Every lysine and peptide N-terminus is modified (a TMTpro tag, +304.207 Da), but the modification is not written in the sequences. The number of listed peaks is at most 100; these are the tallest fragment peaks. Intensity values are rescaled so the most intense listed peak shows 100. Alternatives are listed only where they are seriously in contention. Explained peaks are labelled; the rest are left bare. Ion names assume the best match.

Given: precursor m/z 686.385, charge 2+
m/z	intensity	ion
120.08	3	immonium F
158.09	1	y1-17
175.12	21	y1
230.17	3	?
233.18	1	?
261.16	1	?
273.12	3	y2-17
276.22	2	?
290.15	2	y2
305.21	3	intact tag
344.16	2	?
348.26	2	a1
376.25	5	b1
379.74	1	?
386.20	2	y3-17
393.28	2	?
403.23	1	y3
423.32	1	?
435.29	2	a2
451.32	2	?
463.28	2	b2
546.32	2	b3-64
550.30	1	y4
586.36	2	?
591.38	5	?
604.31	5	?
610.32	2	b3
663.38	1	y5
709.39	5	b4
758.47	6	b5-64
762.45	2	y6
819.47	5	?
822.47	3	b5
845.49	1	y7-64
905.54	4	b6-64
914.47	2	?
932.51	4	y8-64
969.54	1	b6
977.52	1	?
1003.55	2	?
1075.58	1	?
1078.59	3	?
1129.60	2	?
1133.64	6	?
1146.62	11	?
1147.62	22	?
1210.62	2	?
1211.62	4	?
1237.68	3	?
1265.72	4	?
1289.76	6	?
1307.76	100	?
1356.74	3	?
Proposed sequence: ASM[+15.9949]VLFLDR
How sure: 99%
Molecular formula: C55[13C]7H103N13[15N]2O17S
Theoretical neutral mass: 1370.7553 Da
Share of listed intensity explained: 28%
Bonds covered: 8 of 8
Order not fixed by the main ion series: none

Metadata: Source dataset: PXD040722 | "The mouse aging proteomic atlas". The specimen is from Mus musculus. Conditions of this sample: strain: C57BL/6J; genotype: wild type; mixed in run: ages 6, 15, 24 and 30 months. Enzymatic digestion was performed using trypsin. MS used: Orbitrap Fusion Lumos.